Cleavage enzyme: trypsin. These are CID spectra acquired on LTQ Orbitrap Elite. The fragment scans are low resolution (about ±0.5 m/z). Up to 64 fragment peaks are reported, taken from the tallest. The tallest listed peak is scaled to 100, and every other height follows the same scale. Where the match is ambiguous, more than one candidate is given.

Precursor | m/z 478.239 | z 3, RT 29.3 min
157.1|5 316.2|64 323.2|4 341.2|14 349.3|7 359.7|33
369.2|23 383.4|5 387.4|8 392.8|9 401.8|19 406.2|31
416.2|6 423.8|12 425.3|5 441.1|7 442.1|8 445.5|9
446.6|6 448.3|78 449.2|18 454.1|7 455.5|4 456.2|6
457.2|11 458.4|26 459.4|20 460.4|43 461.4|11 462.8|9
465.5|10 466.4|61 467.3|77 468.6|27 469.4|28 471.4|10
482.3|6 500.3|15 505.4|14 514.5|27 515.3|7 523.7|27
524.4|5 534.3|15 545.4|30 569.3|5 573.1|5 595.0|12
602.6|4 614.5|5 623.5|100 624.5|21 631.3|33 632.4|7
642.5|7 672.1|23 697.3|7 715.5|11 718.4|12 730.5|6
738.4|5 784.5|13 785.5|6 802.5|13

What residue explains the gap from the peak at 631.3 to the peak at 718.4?
That is a gap of 87.1, so it matches serine (S) (residue mass 87.0).

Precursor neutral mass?
Neutral mass: 1431.695 Da; formula: (m/z − 1.00728) × 3.

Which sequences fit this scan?
EGTVLSQSPGAGSSR
Est. probability: 0.99

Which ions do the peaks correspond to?
157.1	y1-H2O
316.2	y7 2+
359.7	y8 2+
369.2	b4-H2O
387.4	b4
392.8	b8-H2O 2+
401.8	b8 2+
406.2	y4
423.8	y9 2+
467.3	y10 2+
482.3	b5-H2O
500.3	b5
505.4	b11-H2O 2+
514.5	b11 2+
523.7	y11 2+
534.3	y6
569.3	b6-H2O
631.3	y7
632.4	y7 13C
697.3	b7-H2O
715.5	b7
718.4	y8
802.5	b8